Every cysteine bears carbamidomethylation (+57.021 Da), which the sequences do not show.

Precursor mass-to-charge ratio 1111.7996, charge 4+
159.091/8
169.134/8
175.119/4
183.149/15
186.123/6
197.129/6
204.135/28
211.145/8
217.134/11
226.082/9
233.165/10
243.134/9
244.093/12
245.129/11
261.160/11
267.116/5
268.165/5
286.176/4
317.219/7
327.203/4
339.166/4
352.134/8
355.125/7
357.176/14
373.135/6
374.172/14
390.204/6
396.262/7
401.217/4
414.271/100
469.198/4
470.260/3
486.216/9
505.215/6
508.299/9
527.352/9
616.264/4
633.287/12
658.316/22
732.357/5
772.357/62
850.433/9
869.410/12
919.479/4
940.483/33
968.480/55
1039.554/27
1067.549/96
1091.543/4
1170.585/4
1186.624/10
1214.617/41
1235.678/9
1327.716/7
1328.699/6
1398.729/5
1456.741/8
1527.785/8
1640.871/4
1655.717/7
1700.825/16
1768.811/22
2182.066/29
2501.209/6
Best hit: SAIRDDNPVVFLENELMYGVPFEMSEESQSKDFLIPIGK (confidence 0.90)
Modified residues: none
Formula: C199H307N47O64S2
Calculated mass: 4443.1654 Da
Mass error: +0.9 ppm
Bonds covered: 14 of 38
Observed mass: 4443.169 Da
Explained peaks: 204.135 y(2); 317.219 y(3); 414.271 y(4); 527.352 y(5); 2182.066 y(19); 1091.543 y(19)^2+; 2501.209 y(22); 658.316 b(6); 772.357 b(7); 869.410 b(8); 968.480 b(9); 1067.549 b(10); 1214.617 b(11); 1327.716 b(12); 1456.741 b(13); 186.123 y(2)-H2O; 396.262 y(4)-H2O; 940.483 a(9); 1039.554 a(10); 1186.624 a(11); 169.134 internal PV-CO; 183.149 internal IP-CO; 197.129 internal PV; 211.145 internal IP; 217.134 internal PF-CO; 226.082 internal EN-H2O; 233.165 internal FL-CO; 243.134 internal LE; 244.093 internal EN; 245.129 internal PF; 261.160 internal FL; 268.165 internal PIG; 339.166 internal LEN-H2O; 352.134 internal MYG; 355.125 internal ENE-H2O; 357.176 internal LEN; 373.135 internal ENE; 374.172 internal ELM; 390.204 internal FLE; 401.217 internal GVPF; 486.216 internal LENE; 505.215 internal PFEM

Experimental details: The study asks how the proteome of the anoxia-tolerant crucian carp responds to anoxia and reoxygenation. Brain, heart and liver from fish kept in normoxia, five days of anoxia, or five days of anoxia plus one day of reoxygenation (six fish per group) were analysed by label-free proteomics. Experimental condition: organism: Carassius carassius. Digest: trypsin. Spectra from Q Exactive.